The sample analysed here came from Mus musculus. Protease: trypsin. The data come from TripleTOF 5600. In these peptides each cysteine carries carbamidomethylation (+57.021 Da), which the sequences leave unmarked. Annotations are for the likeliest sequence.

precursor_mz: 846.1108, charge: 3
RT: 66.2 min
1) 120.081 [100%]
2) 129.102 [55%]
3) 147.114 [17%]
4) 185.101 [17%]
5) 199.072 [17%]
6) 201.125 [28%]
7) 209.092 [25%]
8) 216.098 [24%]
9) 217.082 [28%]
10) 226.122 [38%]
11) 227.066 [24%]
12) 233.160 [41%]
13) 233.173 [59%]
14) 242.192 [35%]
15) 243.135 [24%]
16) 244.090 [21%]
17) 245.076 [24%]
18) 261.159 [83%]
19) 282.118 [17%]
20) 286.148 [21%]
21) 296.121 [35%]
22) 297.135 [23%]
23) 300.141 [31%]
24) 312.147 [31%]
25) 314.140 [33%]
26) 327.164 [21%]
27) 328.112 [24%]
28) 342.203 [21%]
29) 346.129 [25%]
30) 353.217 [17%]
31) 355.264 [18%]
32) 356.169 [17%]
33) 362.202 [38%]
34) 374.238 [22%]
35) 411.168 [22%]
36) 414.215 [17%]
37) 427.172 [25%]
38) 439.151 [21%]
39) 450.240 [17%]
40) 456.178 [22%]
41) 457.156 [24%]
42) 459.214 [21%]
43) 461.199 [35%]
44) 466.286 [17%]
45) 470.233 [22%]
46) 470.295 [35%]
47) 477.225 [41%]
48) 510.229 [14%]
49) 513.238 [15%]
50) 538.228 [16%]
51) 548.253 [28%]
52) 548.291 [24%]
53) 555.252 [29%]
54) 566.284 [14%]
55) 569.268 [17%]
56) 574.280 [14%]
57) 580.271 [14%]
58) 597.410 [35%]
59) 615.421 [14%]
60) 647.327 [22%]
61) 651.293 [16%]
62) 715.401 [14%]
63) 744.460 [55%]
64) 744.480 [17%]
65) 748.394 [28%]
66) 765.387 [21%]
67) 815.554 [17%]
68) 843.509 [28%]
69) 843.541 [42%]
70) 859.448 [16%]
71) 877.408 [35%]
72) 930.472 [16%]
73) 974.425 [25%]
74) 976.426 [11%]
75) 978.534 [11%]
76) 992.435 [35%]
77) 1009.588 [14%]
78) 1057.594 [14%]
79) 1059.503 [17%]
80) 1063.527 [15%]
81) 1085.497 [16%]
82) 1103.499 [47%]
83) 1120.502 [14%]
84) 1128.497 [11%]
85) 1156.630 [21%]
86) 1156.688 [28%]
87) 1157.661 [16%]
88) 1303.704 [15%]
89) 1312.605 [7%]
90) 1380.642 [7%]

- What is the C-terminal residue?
  Lysine, K.

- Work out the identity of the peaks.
  147.114 y1
362.202 y3
477.225 y4
548.253 y5
647.327 y6
748.394 y7
877.408 y8
992.435 y9
1120.502 y10
1380.642 y12
261.159 b2
374.238 b3
615.421 b5
744.460 b6
843.541 b7
1156.630 b10
1303.704 b11
129.102 y1-H2O
459.214 y4-H2O
974.425 y9-H2O
1103.499 y10-NH3
597.410 b5-H2O
1009.588 b9-H2O
233.160 a2
355.264 int(LIK)
461.199 int(PSEF)
470.295 int(KLEV)
574.280 int(PSEFL)
120.081 Imm-F

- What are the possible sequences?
  1. FLIKLEVPSEFLQDETVADTNK [confident]